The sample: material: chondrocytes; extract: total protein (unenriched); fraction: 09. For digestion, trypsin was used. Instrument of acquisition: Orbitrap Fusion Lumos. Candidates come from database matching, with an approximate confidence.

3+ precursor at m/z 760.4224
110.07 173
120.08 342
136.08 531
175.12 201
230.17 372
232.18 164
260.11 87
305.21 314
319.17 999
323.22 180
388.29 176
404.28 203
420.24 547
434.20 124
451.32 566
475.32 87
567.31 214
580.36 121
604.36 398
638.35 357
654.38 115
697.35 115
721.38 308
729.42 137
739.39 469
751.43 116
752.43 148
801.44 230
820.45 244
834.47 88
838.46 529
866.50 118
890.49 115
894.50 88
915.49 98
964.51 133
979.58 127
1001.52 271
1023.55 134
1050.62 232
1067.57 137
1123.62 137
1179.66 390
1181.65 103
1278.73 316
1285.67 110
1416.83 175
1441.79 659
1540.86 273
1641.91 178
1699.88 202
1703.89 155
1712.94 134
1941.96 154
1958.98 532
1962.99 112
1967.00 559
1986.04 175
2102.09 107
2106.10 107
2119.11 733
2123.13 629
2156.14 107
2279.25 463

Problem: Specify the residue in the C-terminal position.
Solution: Arginine (R).

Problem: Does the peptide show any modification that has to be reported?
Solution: Yes (a TMTpro tag on the N-terminus and a TMTpro tag on K11).

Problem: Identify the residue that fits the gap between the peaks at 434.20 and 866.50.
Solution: A residue mass of 432.30, that of lysine (K) with a TMTpro tag, matches the observed gap of 432.30.

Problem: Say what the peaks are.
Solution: 175.12 [y1], 319.17 [y3], 434.20 [y4], 866.50 [y5], 979.58 [y6], 1050.62 [y7], 1179.66 [y8], 1278.73 [y9], 1441.79 [y10], 1540.86 [y11], 1641.91 [y12], 1712.94 [y13], 420.24 [b1], 567.31 [b2], 638.35 [b3], 739.39 [b4], 838.46 [b5], 1001.52 [b6], 721.38 [b4-H2O], 820.45 [b5-H2O], 2279.25 [parent], 120.08 [Imm-F], 136.08 [Imm-Y], 305.21 [tag ion]

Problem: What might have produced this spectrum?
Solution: (+304.21)-DFATVYVEAIK(+304.21)DSGR - confident, 99%

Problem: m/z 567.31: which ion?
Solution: The peak at m/z 567.31 belongs to b2, i.e. the first 2 residues (DF), charge 1+.

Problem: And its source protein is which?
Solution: Apolipoprotein A-I (APOA1, P15497, Bos taurus), residues 36 to 50.

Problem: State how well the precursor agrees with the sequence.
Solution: Theoretical m/z = 760.4224, thus error = 0.0 ppm.

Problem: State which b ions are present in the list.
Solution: b1, b2, b3, b4, b5 and b6.